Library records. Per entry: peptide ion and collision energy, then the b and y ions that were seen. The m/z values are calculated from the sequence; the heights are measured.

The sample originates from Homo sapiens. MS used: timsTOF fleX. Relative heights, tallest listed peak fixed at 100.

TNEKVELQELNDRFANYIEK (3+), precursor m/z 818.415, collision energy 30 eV
[276.155, 51] = y2
[345.140, 49] = b3
[389.239, 26] = y3
[471.748, 30] = b8^2
[473.235, 26] = b4
[520.780, 41] = y8^2
[572.304, 24] = b5
[578.293, 12] = y9^2
[691.857, 38] = y11^2
[701.346, 35] = b6
[756.378, 36] = y12^2
[785.397, 52] = b13^2
[814.430, 27] = b7
[820.407, 69] = y13^2
[876.949, 54] = y14^2
[941.471, 52] = y15^2
[942.489, 34] = b8
[951.471, 19] = b16^2
[991.005, 26] = y16^2
[1033.003, 53] = b17^2
[1055.052, 100] = y17^2
[1089.545, 40] = b18^2
[1413.686, 5] = b12

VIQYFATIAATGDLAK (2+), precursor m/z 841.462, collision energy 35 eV
[213.160, 13] = b2
[218.150, 1] = y2
[331.234, 9] = y3
[341.218, 49] = b3
[446.261, 14] = y4
[503.282, 29] = y5
[504.282, 30] = b4
[604.330, 36] = y6
[651.350, 34] = b5
[675.367, 60] = y7
[722.387, 33] = b6
[746.404, 100] = y8
[823.435, 18] = b7
[859.488, 52] = y9
[936.519, 25] = b8
[960.536, 66] = y10
[1007.556, 19] = b9
[1031.573, 45] = y11
[1078.593, 15] = b10
[1178.642, 34] = y12
[1179.641, 16] = b11
[1236.662, 1] = b12
[1341.705, 18] = y13
[1464.773, 2] = b14
[1469.763, 6] = y14
[1535.810, 2] = b15

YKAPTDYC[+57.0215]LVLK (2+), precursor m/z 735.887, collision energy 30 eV
[292.166, 100] = b2
[363.203, 64] = b3
[676.330, 87] = b6
[910.470, 78] = y7
[1011.518, 86] = y8
[1108.571, 60] = y9
[1179.608, 12] = y10

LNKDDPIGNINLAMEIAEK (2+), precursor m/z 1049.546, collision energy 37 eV
[356.229, 57] = b3
[460.277, 58] = y4
[471.256, 79] = b4
[586.283, 67] = b5
[720.360, 21] = y6
[791.397, 100] = y7
[796.420, 59] = b7
[904.481, 52] = y8
[967.484, 42] = b9
[1018.524, 48] = y9
[1080.568, 31] = b10
[1131.608, 31] = y10
[1378.733, 33] = b13
[1512.809, 10] = y14

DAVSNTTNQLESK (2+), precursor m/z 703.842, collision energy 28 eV
[286.140, 65] = b3
[363.187, 18] = y3
[373.172, 100] = b4
[476.271, 54] = y4
[487.215, 93] = b5
[588.262, 50] = b6
[604.330, 59] = y5
[689.310, 26] = b7
[718.373, 48] = y6
[803.353, 65] = b8
[819.421, 39] = y7
[920.468, 61] = y8
[931.412, 45] = b9
[1034.511, 24] = y9
[1044.496, 56] = b10
[1121.543, 38] = y10
[1173.538, 44] = b11
[1220.612, 57] = y11

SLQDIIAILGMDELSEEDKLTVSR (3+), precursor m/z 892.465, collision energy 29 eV
[329.182, 58] = b3
[444.209, 29] = b4
[557.293, 43] = b5
[638.841, 100] = y11^2
[670.377, 40] = b6
[741.414, 51] = b7
[760.876, 38] = y13^2
[826.396, 34] = y14^2
[854.498, 39] = b8
[854.907, 61] = y15^2
[911.449, 56] = y16^2
[967.582, 38] = b9
[967.991, 62] = y17^2
[1003.509, 40] = y18^2
[1060.051, 46] = y19^2
[1116.593, 6] = y20^2
[1174.107, 37] = y21^2
[1238.136, 33] = y22^2

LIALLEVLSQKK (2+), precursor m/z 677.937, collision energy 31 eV
[227.175, 21] = b2
[298.213, 48] = b3
[403.266, 17] = y3
[411.297, 44] = b4
[490.298, 54] = y4
[524.381, 28] = b5
[603.382, 66] = y5
[653.423, 33] = b6
[702.451, 33] = y6
[752.492, 23] = b7
[831.493, 100] = y7
[865.576, 15] = b8
[944.578, 28] = y8
[952.608, 3] = b9
[1057.662, 33] = y9
[1080.666, 16] = b10
[1128.699, 31] = y10
[1241.783, 16] = y11